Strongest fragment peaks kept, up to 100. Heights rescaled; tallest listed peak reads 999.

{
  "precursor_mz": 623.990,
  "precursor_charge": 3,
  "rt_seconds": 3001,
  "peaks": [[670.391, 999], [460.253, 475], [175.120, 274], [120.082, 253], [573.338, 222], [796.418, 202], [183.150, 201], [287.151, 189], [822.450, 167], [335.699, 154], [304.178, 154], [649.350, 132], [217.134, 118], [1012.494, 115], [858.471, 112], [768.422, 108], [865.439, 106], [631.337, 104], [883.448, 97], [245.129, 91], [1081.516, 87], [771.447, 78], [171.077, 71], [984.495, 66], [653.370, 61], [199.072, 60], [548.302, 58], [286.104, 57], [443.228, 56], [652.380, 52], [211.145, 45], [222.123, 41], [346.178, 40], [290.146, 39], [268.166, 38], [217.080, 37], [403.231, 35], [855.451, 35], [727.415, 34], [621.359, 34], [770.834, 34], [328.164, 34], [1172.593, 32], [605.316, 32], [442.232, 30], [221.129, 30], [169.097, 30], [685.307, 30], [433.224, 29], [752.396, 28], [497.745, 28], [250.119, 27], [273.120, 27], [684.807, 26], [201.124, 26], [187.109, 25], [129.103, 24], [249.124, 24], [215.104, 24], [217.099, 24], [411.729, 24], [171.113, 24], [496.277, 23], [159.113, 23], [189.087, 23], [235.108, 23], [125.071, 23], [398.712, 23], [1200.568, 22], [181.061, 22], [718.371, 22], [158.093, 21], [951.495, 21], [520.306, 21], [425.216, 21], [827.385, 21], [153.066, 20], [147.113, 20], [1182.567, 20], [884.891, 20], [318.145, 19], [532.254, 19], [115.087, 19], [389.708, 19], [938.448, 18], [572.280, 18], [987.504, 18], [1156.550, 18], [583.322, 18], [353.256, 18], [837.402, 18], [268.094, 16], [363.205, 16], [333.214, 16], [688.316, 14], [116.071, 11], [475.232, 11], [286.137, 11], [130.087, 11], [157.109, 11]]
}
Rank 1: FRPFTFSQ(+0.98)STPIGLDR, very high, 99%
Modified residues: deamidation on Q8
Molecular formula: C86H128N22O25
Calculated monoisotopic mass: 1868.9421 Da
Protein match: Spermatogenesis-associated protein 13 (SPATA13, Q96N96)
Position in protein: 70-85
Residues whose order the peaks leave open: F1-R2, P3-F4, S9-T10
Marked peaks:
y6+ 670.391
y4+ 460.253
y1+ 175.120
Imm-F 120.082
y5+ 573.338
b6+ 796.418
int(PI-CO) 183.150
b2-NH3+ 287.151
y6++ 335.699
b2+ 304.178
b5+ 649.350
int(PF-CO) 217.134
b8+ 1012.494
y8+ 858.471
a6+ 768.422
b7-H2O+ 865.439
b5-H2O+ 631.337
b7+ 883.448
int(PF) 245.129
b9-H2O+ 1081.516
int(ST-H2O) 171.077
a8+ 984.495
y6-NH3+ 653.370
b4+ 548.302
y4-NH3+ 443.228
y6-H2O+ 652.380
int(PI) 211.145
int(PFT) 346.178
y2+ 290.146
int(PIG) 268.166
y3+ 403.231
a7+ 855.451
int(PFT-H2O) 328.164
b7++ 442.232
int(FT-CO) 221.129
b7-H2O++ 433.224
b8-H2O++ 497.745
y2-NH3+ 273.120
int(FT) 249.124
int(FS-H2O) 217.099
int(IG) 171.113
int(PIGLD) 496.277
int(ST) 189.087
int(FS) 235.108
b6++ 398.712
b10+ 1200.568
y1-NH3+ 158.093
a4+ 520.306
b10-H2O+ 1182.567
b6-H2O++ 389.708
y1-H2O+ 157.109

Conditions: The biological source of the sample is Homo sapiens. Peptides were produced with trypsin as the protease. Fragmented using HCD.